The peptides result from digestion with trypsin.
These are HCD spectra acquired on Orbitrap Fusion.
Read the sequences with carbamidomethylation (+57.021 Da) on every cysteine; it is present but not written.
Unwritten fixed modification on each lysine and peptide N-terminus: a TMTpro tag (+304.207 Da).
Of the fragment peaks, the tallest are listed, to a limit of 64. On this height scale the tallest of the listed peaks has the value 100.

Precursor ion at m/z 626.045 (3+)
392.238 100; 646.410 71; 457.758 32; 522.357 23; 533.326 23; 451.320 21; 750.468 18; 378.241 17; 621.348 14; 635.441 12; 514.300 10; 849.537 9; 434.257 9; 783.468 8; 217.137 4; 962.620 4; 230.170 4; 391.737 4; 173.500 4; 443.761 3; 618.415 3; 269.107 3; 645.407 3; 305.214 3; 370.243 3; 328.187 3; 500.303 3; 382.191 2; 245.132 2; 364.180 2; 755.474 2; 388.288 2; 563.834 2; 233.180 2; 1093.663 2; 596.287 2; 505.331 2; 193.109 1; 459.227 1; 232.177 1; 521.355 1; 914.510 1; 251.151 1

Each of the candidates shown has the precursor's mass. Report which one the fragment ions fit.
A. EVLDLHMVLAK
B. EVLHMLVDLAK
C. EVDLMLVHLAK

B fits best.

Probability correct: 0.99
Matched peaks:
* 451.320 = y1
* 522.357 = y2
* 635.441 = y3
* 750.468 = y4
* 849.537 = y5
* 962.620 = y6
* 1093.663 = y7
* 434.257 = b1
* 533.326 = b2
* 646.410 = b3
* 783.468 = b4
* 392.238 = b4^2
* 914.510 = b5
* 457.758 = b5^2
* 514.300 = b6^2
* 563.834 = b7^2
* 621.348 = b8^2
* 505.331 = a2
* 618.415 = a3
* 755.474 = a4
* 217.137 = internal ML-CO
* 245.132 = internal ML
* 251.151 = internal LH
* 269.107 = internal HM
* 328.187 = internal LVD
* 382.191 = internal LHM
* 459.227 = internal MLVD
* 305.214 = intact tag